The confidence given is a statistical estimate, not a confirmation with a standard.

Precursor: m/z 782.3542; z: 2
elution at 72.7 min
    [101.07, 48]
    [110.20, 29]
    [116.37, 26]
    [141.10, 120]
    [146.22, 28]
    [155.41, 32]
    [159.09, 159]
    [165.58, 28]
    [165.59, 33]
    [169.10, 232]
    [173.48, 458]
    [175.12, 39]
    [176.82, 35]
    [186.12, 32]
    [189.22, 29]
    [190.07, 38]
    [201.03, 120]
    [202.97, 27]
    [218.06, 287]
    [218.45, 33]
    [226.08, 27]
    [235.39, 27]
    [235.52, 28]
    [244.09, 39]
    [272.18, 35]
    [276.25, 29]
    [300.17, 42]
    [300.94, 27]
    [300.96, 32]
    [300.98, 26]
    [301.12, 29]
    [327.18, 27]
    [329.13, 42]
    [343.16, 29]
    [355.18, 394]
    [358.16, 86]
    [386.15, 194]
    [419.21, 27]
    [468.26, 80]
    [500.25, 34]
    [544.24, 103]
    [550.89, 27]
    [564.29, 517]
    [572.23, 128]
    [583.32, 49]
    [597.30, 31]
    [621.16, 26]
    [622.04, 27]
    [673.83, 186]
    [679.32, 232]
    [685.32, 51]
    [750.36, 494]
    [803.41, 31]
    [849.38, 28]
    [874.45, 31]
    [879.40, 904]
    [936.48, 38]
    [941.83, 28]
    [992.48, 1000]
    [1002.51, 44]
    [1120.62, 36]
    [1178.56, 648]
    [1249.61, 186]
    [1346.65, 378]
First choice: GC[Carbamidomethyl]PAWLEADGANFR
Assignment confidence: firm, 99%
Mods: carbamidomethylation on C2 | Calculated mass: 1562.6936 Da | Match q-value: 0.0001 | Stretches of unproven order: G1-C2, G10-F13
Matched peaks:
    [101.07, 48] "?"
    [110.20, 29] "?"
    [116.37, 26] "?"
    [141.10, 120] "int. PA-CO"
    [146.22, 28] "?"
    [155.41, 32] "?"
    [159.09, 159] "immonium W"
    [165.58, 28] "?"
    [165.59, 33] "?"
    [169.10, 232] "int. PA"
    [173.48, 458] "?"
    [175.12, 39] "y1"
    [176.82, 35] "?"
    [186.12, 32] "?"
    [189.22, 29] "?"
    [190.07, 38] "a2"
    [201.03, 120] "?"
    [202.97, 27] "?"
    [218.06, 287] "b2"
    [218.45, 33] "?"
    [226.08, 27] "?"
    [235.39, 27] "?"
    [235.52, 28] "?"
    [244.09, 39] "int. ADG"
    [272.18, 35] "int. WL-CO"
    [276.25, 29] "?"
    [300.17, 42] "int. WL"
    [300.94, 27] "?"
    [300.96, 32] "?"
    [300.98, 26] "?"
    [301.12, 29] "?"
    [327.18, 27] "?"
    [329.13, 42] "int. C[Carbamidomethyl]PA"
    [343.16, 29] "?"
    [355.18, 394] "int. PAW"
    [358.16, 86] "a4"
    [386.15, 194] "b4"
    [419.21, 27] "y3-NH3"
    [468.26, 80] "int. PAWL"
    [500.25, 34] "int. AWLE"
    [544.24, 103] "a5"
    [550.89, 27] "?"
    [564.29, 517] "y5"
    [572.23, 128] "b5"
    [583.32, 49] "?"
    [597.30, 31] "int. PAWLE"
    [621.16, 26] "?"
    [622.04, 27] "?"
    [673.83, 186] "y12++"
    [679.32, 232] "y6"
    [685.32, 51] "b6"
    [750.36, 494] "y7"
    [803.41, 31] "?"
    [849.38, 28] "?"
    [874.45, 31] "?"
    [879.40, 904] "y8"
    [936.48, 38] "?"
    [941.83, 28] "?"
    [992.48, 1000] "y9"
    [1002.51, 44] "?"
    [1120.62, 36] "?"
    [1178.56, 648] "y10"
    [1249.61, 186] "y11"
    [1346.65, 378] "y12"

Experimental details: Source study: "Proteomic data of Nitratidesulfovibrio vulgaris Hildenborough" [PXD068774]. Organism(s): Nitratidesulfovibrio vulgaris str. Hildenborough. Conditions of this sample: strain: Hildenborough DSM 644; material: whole cell pellet; treatment: no sulfamethoxazole; dose: 0 µM; medium: hydrogen, acetate, sulfate; time: day 31, late stationary phase; extract: tryptic digest of crude extract. Proteolysis was carried out with trypsin. Instrument = Orbitrap Fusion; fragmentation = HCD.